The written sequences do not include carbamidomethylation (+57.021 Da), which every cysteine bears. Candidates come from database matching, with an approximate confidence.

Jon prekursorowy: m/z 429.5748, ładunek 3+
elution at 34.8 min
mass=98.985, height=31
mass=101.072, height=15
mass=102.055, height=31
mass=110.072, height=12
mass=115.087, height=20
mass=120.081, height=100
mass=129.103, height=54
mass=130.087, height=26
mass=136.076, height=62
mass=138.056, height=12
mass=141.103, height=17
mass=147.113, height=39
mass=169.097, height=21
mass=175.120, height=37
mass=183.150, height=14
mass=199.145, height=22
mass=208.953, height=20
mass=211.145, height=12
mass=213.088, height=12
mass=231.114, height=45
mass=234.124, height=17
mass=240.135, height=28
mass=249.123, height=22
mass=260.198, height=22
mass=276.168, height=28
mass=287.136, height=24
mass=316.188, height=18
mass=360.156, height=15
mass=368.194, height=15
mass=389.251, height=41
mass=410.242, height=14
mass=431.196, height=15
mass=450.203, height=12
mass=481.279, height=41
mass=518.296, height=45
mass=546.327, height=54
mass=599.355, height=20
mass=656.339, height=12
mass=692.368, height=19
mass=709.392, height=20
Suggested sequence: APAALGPYSQAIK, 0.95
Elemental formula: C59H95N15O17; Precursor error: -0.4 ppm; Intensity explained: 43%; Neutral mass: 1285.703 Da; Stretches of unproven order: A1-P2, A4-G6, S9-A11
Annotated peaks: 136.076: immonium Y; 129.103: y1-H2O; 546.327: y5; 481.279: b6; 147.113: y1; 240.135: b3; 130.087: y1-NH3; 287.136: int SQA; 260.198: y2; 169.097: b2; 709.392: y6; 692.368: y6-NH3; 141.103: a2; 101.072: immonium Q; 410.242: int PAALG; 450.203: int YSQA

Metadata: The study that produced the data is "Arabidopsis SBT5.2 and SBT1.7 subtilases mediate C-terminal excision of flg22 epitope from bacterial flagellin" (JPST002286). The proteins underwent trypsin digestion. The measurements used Q Exactive as the mass spectrometer and HCD for fragmentation.